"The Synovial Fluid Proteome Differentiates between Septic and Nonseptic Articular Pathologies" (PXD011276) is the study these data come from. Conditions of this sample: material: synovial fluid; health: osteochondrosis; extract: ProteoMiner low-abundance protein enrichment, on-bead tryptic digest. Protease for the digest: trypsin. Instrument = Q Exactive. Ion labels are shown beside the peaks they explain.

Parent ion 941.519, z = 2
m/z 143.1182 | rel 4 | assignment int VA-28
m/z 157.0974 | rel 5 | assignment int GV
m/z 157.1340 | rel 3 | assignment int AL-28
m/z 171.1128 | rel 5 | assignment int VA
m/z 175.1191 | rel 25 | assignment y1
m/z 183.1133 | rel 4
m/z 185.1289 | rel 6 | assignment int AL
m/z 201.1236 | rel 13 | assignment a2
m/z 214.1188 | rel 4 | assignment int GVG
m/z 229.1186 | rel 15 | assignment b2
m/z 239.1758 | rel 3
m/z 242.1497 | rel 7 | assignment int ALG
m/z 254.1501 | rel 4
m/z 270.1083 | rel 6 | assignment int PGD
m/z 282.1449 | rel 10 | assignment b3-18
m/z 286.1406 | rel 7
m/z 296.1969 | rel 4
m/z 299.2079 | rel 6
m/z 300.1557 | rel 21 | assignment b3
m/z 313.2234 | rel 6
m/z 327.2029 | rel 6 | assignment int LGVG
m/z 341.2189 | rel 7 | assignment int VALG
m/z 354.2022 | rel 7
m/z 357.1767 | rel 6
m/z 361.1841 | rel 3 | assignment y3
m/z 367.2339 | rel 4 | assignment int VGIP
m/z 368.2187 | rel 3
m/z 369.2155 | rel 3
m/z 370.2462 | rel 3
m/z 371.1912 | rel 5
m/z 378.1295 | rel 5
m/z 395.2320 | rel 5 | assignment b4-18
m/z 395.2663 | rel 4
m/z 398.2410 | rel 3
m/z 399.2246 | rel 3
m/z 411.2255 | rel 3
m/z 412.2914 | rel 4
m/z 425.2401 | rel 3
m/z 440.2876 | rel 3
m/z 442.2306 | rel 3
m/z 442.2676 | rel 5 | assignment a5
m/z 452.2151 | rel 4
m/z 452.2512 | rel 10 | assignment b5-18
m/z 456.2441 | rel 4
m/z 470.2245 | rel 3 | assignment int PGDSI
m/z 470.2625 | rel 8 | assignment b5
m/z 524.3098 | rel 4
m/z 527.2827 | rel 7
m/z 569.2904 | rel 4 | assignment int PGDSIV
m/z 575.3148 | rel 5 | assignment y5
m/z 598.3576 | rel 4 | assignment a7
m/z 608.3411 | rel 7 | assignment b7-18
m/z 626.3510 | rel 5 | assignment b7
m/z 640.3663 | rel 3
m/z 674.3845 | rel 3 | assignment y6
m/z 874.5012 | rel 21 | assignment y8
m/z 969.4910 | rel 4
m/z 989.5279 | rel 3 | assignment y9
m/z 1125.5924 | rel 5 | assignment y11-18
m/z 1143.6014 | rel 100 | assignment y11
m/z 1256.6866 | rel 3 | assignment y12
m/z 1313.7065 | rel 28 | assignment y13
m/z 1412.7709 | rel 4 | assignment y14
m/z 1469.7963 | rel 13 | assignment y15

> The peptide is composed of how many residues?
Peptide length = 19 residues.

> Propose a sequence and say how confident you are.
EVALGVGIPGDSIVTLADR - secure

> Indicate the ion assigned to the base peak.
m/z 1143.6014 is y11: the last 11 residues (PGDSIVTLADR), charge 1+.